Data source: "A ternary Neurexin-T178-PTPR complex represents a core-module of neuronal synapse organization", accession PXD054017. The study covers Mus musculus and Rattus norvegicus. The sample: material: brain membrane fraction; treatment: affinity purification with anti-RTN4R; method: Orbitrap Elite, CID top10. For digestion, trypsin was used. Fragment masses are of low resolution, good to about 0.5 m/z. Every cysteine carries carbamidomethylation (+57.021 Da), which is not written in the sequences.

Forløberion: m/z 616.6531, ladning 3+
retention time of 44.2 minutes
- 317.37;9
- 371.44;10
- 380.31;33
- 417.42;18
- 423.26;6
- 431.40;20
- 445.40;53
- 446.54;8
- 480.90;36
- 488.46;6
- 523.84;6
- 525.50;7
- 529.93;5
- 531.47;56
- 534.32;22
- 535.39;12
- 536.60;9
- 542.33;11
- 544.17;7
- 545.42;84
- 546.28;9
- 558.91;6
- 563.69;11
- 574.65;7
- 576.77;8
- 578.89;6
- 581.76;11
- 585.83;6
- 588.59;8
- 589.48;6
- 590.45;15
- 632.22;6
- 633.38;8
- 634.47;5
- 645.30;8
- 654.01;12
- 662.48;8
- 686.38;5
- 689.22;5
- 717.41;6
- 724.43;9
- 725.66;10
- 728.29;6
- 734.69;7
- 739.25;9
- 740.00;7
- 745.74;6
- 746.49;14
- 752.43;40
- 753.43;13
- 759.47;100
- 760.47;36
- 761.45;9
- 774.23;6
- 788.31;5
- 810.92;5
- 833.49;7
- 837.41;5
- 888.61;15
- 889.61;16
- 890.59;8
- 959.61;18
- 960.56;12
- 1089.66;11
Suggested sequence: unidentified
Precursor neutral mass: 1846.937 Da